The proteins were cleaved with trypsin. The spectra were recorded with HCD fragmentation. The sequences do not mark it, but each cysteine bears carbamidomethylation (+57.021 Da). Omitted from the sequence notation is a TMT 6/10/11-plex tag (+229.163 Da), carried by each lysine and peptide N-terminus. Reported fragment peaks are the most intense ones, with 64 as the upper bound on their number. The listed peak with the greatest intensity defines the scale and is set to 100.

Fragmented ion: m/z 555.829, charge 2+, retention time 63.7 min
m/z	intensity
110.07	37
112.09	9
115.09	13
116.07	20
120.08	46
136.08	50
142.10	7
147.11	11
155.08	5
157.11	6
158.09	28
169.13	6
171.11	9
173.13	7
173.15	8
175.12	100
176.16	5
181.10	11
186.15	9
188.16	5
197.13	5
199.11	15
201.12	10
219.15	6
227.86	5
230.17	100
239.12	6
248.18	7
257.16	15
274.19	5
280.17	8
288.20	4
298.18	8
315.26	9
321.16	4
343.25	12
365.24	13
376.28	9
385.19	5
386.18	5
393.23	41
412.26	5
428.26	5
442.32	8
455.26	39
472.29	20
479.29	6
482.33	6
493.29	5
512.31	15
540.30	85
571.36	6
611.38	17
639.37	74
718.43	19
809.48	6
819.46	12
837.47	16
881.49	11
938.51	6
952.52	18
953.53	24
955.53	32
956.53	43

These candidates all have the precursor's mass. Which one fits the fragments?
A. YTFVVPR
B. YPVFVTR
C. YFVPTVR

C fits best. Counting the matched b and y ions gives 3 for A, 3 for B and 9 for C.

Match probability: 0.98
Matched peaks:
  230.17 cleaved tag
  175.12 y1
  540.30 b2
  639.37 b3
  136.08 imm(Y)
  120.08 imm(F)
  393.23 b1
  455.26 y4-NH3
  158.09 y1-NH3
  472.29 y4
  718.43 y6
  611.38 a3
  837.47 b5
  199.11 PT internal
  257.16 y2-NH3
  512.31 a2
  365.24 a1
  819.46 b5-H2O
  181.10 PT-H2O internal
  201.12 TV internal
  171.11 PT-CO internal
  112.09 imm(R-NH3)
  280.17 VPT-H2O internal
  298.18 VPT internal
  173.13 TV-CO internal
  571.36 y5
  157.11 y1-H2O
  809.48 a5
  169.13 VP-CO internal
  197.13 VP internal
  274.19 y2